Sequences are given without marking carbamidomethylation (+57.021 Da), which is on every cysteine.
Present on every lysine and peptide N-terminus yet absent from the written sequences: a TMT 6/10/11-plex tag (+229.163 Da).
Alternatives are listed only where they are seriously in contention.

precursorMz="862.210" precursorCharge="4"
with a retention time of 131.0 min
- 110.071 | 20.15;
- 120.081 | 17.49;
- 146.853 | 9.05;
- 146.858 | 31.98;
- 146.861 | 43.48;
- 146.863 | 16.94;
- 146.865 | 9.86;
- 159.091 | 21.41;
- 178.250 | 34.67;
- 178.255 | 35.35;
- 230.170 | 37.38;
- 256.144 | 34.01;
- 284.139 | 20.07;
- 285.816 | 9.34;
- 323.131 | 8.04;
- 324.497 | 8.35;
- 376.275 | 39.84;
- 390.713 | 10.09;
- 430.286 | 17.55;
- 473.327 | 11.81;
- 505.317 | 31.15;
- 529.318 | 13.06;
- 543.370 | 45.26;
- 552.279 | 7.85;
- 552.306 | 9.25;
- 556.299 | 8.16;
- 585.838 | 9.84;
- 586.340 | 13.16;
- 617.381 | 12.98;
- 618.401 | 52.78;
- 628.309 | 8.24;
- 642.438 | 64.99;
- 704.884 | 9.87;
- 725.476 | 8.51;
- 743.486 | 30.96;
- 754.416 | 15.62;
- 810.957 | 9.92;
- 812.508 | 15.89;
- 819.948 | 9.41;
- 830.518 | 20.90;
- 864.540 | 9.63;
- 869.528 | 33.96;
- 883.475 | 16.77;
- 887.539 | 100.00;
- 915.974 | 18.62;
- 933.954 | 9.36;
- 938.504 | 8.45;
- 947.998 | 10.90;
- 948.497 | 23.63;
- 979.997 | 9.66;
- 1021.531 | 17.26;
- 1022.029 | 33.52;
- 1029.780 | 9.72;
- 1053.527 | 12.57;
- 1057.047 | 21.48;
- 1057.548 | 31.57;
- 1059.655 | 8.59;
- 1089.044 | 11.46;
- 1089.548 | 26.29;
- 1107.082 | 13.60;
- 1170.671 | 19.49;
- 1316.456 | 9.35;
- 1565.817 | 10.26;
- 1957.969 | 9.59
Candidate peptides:
#1 SIIVTSGPWVAFEQSNFRGEM[Oxidation]FVLEK (confidence 99%)
Modified residues: oxidation on M21
Calculated mass: 3444.8157 Da
Share of listed intensity explained: 63%
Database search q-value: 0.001
Organism: Bos taurus
Neutral mass: 3444.811 Da
Marked peaks:
- 376.275: y1
- 505.317: y2
- 618.401: y3
- 864.540: y5
- 979.997: y14++
- 1053.527: y15++
- 1089.044: y16++
- 430.286: b2
- 543.370: b3
- 642.438: b4
- 743.486: b5
- 830.518: b6
- 887.539: b7
- 1170.671: b9
- 947.998: y14-CH4SO++
- 1021.531: y15-CH4SO++
- 1057.047: y16-CH4SO++
- 725.476: b5-H2O
- 812.508: b6-H2O
- 869.528: b7-H2O
- 256.144: PW-CO internal
- 284.139: PW internal
- 120.081: imm(F)
- 159.091: imm(W)
- 230.170: intact tag
- 948.497: y14-CH4SO++ 13C
- 1022.029: y15-CH4SO++ 13C
- 1057.548: y16-CH4SO++ 13C
- 1089.548: y16++ 13C

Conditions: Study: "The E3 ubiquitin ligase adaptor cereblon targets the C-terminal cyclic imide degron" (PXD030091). The study covers Homo sapiens and Bos taurus. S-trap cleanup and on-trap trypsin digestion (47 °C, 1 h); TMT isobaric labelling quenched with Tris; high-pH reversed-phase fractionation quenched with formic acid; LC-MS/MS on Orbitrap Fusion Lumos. Protein cleavage by trypsin. Which instrument and fragmentation? Orbitrap Fusion Lumos and HCD.